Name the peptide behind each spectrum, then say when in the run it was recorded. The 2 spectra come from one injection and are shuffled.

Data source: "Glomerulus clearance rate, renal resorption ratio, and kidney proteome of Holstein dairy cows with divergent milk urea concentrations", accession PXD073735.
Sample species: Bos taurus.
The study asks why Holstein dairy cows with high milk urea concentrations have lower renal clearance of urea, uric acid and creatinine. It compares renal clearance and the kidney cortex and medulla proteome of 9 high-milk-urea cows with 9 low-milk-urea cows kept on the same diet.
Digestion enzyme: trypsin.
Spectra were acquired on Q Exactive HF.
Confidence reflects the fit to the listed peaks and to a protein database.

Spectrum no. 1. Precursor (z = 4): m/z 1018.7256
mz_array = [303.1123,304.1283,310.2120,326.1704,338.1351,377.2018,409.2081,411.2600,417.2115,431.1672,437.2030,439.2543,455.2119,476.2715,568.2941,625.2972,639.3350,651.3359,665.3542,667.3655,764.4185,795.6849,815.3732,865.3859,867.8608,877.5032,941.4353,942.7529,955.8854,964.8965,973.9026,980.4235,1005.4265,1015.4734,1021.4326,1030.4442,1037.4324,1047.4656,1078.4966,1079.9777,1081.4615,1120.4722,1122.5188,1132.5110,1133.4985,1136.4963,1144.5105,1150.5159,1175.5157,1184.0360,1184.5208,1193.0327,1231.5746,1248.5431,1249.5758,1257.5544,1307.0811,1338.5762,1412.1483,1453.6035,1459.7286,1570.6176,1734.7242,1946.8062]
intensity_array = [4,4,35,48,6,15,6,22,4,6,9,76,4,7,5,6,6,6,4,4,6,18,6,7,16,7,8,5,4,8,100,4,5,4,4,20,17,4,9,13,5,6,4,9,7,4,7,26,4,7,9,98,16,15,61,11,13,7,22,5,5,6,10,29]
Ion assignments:
- 377.2018: y3+ +TEK
- 476.2715: y4+ +V
- 639.3350: y5+ +Y
- 941.4353: y7+ +C[+71.0371]Q
- 1078.4966: y8+ +H
- 1338.5762: y10+ +ME
- 1453.6035: y11+ +D
- 1734.7242: y14+ +GSH
- 867.8608: y14++
- 1946.8062: y16+ +PD
- 973.9026: y16++
- 1030.4442: y17++ +I
- 1079.9777: y18++ +V
- 1144.5105: y19++ +E
- 1193.0327: y20++ +P
- 795.6849: y20+++
- 1257.5544: y21++ +E
- 1307.0811: y22++ +V
- 1412.1483: y24++ +PI
- 865.3859: b7+
- 980.4235: b8+ +N[+0.9840]
- 1037.4324: b9+ +G
- 1150.5159: b10+ +L
- 1249.5758: b11+ +V
- 1459.7286: b13+ +PI
- 964.8965: y16-H2O++
- 1021.4326: y17-H2O++
- 1184.5208: y20-NH3++
- 1248.5431: y21-H2O++
- 304.1283: b3-H2O+
- 417.2115: b4-H2O+
- 1132.5110: b10-H2O+
- 1133.4985: b10-NH3+
- 1231.5746: b11-H2O+
- 1122.5188: a10+
- 303.1123: int(C[+71.0371]Q)
- 310.2120: int(LVP)
- 326.1704: int(VEP)
- 431.1672: int(C[+71.0371]QQ)
- 439.2543: int(PIVE)
- 455.2119: int(VEPE)
- 651.3359: int(PEVIPD)
- 665.3542: int(PIVEPE)
Assignment: YASIC[+71.0371]QQN[+0.9840]GLVPIVEPEVIPDGSHDMEHC[+71.0371]QYVTEK
Certainty: highly likely
Not ruled out: none close
RT (min): 71.7

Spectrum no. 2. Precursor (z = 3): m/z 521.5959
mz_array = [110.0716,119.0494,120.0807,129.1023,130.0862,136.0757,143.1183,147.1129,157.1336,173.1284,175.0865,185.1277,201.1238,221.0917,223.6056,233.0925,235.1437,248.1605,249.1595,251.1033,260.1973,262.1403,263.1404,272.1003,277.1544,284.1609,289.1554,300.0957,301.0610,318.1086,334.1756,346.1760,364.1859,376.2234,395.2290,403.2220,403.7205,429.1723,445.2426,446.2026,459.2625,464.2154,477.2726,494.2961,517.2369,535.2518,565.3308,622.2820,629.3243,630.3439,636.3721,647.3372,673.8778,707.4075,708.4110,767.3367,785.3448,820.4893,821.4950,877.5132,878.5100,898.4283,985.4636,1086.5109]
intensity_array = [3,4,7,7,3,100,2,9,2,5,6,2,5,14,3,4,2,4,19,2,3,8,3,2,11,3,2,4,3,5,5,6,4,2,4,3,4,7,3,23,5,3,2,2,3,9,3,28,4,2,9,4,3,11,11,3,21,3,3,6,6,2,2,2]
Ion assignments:
- 147.1129: y1+ +K
- 262.1403: y2+ +D
- 464.2154: y3+ +W[+15.9949]
- 535.2518: y4+ +A
- 622.2820: y5+ +S
- 785.3448: y6+ +Y
- 898.4283: y7+ +L
- 985.4636: y8+ +S
- 1086.5109: y9+ +T
- 277.1544: b2+ +LY
- 376.2234: b3+ +V
- 477.2726: b4+ +T
- 129.1023: y1-H2O+
- 130.0862: y1-NH3+
- 446.2026: y3-H2O+
- 223.6056: y3-H2O++
- 517.2369: y4-H2O+
- 767.3367: y6-H2O+
- 459.2625: b4-H2O+
- 647.3372: b6-H2O+
- 249.1595: a2+
- 173.1284: int(VT-CO)
- 201.1238: int(VT)
- 233.0925: int(YS-H2O)
- 235.1437: int(YV-CO)
- 251.1033: int(YS)
- 263.1404: int(YV)
- 318.1086: int(W[+15.9949]D)
- 346.1760: int(YVT-H2O)
- 364.1859: int(YVT)
- 403.2220: int(TTSL)
- 136.0757: Y immonium
Assignment: LYVTTSLYSAW[+15.9949]DK
Certainty: highly likely
Not ruled out: none close
RT (min): 54.4